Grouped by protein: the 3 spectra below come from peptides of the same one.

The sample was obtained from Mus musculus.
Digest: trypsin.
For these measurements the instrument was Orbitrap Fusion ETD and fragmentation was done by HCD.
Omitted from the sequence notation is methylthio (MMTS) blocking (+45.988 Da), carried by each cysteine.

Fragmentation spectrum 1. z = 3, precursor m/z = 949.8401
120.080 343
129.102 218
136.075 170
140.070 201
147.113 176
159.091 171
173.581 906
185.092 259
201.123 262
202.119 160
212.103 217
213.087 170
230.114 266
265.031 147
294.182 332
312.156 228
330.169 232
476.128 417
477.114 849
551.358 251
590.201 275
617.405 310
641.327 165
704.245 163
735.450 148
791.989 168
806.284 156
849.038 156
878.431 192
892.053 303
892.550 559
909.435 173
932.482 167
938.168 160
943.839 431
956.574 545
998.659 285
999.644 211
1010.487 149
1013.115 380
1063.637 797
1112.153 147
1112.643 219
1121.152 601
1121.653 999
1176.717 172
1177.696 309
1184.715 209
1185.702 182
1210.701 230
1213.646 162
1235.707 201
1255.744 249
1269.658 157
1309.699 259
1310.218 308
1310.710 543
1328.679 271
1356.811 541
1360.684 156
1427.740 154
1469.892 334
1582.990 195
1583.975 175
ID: QTCDLDTLESLLLTAADRPKPLLFK
Conf.: firm, 99%
Fragment ions: 147.113 y1; 294.182 y2; 617.405 y5; 998.659 y8; 1184.715 y10; 1255.744 y11; 1356.811 y12; 1469.892 y13; 735.450 y13^2; 1582.990 y14; 791.989 y14^2; 892.053 y16^2; 956.574 y17^2; 1013.115 y18^2; 1063.637 y19^2; 1121.152 y20^2; 1177.696 y21^2; 1309.699 y23^2; 230.114 b2; 129.102 y1-H2O; 1112.153 y20-H2O^2; 1112.643 y20-NH3^2; 212.103 b2-H2O; 213.087 b2-NH3; 476.128 b4-H2O; 477.114 b4-NH3; 590.201 b5-NH3; 704.245 b6-H2O; 806.284 b7-NH3; 202.119 a2; 943.839 precursor-H2O^3; 201.123 SL internal; 265.031 CD internal; 312.156 LDT-H2O internal; 330.169 LDT internal; 120.080 immonium F; 892.550 y16^2+i; 1121.653 y20^2+i

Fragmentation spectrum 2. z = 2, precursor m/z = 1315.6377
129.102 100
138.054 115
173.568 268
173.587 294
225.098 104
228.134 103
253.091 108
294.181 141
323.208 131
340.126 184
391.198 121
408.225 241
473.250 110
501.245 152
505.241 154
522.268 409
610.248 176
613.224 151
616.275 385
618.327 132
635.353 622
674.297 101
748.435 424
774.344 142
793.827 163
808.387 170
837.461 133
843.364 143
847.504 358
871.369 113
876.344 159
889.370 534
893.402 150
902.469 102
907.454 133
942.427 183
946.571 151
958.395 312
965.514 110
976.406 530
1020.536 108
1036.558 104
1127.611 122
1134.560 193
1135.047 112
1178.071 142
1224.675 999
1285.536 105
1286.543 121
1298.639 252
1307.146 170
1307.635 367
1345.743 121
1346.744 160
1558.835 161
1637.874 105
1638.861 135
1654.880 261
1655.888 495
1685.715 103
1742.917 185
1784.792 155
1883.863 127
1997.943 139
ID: IYSHDGTDSPPDANDVVVILNNFK
Conf.: firm, 99%
Fragment ions: 294.181 y2; 408.225 y3; 522.268 y4; 635.353 y5; 748.435 y6; 847.504 y7; 946.571 y8; 1345.743 y12; 1654.880 y15; 501.245 b4; 616.275 b5; 774.344 b7; 889.370 b8; 976.406 b9; 1285.536 b12; 129.102 y1-H2O; 391.198 y3-NH3; 505.241 y4-NH3; 618.327 y5-NH3; 958.395 b9-H2O; 473.250 a4; 225.098 SH internal; 228.134 LN internal; 253.091 HD internal; 340.126 SHD internal; 610.248 PPDAND internal; 1286.543 b12+i; 1346.744 y12+i; 1655.888 y15+i

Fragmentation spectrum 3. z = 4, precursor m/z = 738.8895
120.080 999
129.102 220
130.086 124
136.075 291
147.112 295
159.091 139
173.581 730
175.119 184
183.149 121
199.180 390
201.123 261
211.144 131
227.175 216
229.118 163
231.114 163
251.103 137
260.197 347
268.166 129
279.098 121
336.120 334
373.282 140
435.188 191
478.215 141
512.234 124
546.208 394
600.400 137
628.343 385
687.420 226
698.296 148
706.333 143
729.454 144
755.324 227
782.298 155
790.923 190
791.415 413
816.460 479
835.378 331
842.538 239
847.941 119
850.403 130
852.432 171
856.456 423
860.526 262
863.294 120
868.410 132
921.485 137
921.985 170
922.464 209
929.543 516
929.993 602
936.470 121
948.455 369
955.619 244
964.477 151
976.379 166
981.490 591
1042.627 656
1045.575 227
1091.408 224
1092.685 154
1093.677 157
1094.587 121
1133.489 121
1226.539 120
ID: IIGPLEDNELFNQDDFHLLENIILK
Conf.: firm, 99%
Fragment ions: 147.112 y1; 260.197 y2; 373.282 y3; 600.400 y5; 729.454 y6; 842.538 y7; 955.619 y8; 1092.685 y9; 856.456 y14^2; 929.993 y15^2; 227.175 b2; 852.432 b8; 981.490 b9; 1094.587 b10; 129.102 y1-H2O; 130.086 y1-NH3; 790.923 y13-NH3^2; 847.941 y14-NH3^2; 921.485 y15-NH3^2; 964.477 b9-NH3; 199.180 a2; 268.166 IGP internal; 698.296 PLEDNE internal; 120.080 immonium F; 921.985 y15-NH3^2+i

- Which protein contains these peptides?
  UDP-glucose:glycoprotein glucosyltransferase 1 (Uggt1, Q6P5E4).